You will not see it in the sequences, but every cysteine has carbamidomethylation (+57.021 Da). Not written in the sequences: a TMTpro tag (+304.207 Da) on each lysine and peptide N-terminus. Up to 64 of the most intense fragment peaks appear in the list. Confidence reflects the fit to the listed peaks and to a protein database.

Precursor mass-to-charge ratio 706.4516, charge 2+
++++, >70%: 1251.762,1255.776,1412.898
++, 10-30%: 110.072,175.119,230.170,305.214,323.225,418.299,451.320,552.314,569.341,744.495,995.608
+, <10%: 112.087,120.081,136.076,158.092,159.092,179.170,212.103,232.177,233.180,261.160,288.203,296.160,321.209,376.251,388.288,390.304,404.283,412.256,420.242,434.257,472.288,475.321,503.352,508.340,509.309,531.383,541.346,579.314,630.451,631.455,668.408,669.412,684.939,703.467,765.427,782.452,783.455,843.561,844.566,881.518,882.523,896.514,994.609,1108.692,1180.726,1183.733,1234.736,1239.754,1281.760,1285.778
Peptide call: IIVNVPPTVR
Est. probability: 0.99
Mass error: +0.2 ppm
Explained intensity: 24%
Protein match: Neural cell adhesion molecule 1 (NCAM1, A0A9F5MQT0)
Position in protein: 202-211
Observed mass: 1410.889 Da
Fragment matches:
175.119: y1 +R
472.288: y4 +PTV
569.341: y5 +P
668.408: y6 +V
782.452: y7 +N
881.518: y8 +V
994.609: y9 +I
418.299: b1 +I
531.383: b2 +I
630.451: b3 +V
744.495: b4 +N
843.561: b5 +V
158.092: y1-NH3
552.314: y5-NH3
765.427: y7-NH3
390.304: a1
296.160: internal PPT
112.087: imm R-NH3
305.214: whole tag

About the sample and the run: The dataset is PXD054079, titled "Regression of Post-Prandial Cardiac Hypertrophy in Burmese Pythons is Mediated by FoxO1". Species sampled: Python bivittatus. Digestion protease: trypsin. MS used: Q Exactive HF-X. Charge deconvolution was applied to those fragments whose charge was readable.